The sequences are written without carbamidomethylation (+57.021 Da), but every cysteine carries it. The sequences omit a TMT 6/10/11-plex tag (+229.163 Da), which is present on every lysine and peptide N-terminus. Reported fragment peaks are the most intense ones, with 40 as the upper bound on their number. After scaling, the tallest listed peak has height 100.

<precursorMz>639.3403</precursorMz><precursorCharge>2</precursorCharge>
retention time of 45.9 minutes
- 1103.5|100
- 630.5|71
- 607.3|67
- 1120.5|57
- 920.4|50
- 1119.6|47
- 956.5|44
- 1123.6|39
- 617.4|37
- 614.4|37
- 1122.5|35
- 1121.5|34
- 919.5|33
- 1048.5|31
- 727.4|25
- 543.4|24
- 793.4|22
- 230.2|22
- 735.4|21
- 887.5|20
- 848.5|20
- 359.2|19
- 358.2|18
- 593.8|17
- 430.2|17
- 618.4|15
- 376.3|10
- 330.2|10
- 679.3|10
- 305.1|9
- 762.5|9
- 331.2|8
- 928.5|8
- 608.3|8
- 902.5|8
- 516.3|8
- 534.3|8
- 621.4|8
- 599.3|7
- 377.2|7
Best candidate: EALALCTDR - 0.99
Modifications: only the fixed ones | Molecular formula: C50[13C]4H93N14[15N]O18S | Explained intensity: 39% | Measured neutral mass: 1276.666 Da
Peaks accounted for: 359.2 b_1 | 430.2 b_2 | 534.3 y_4-NH3 | 543.4 b_3 | 614.4 b_4 | 630.5 precursor-H2O^2 | 727.4 b_5 | 735.4 y_6 | 848.5 y_7 | 887.5 b_6 | 902.5 y_8-NH3 | 919.5 y_8 | 1103.5 b_8

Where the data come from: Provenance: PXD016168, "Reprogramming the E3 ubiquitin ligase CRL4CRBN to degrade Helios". Sample organism: Homo sapiens. Sample details: run type: fraction series; strain: Jurkat; material: cells; health: T-cell acute lymphoblastic leukemia cell line; time: 4 hours; tmt channels: vehicle (DMSO) x3, ALV1 1 µM, ALV2 1 µM; fraction: 7. For digestion, trypsin was used. Run on Orbitrap Fusion Lumos, fragmented with CID. Fragment m/z values are accurate only to about 0.5.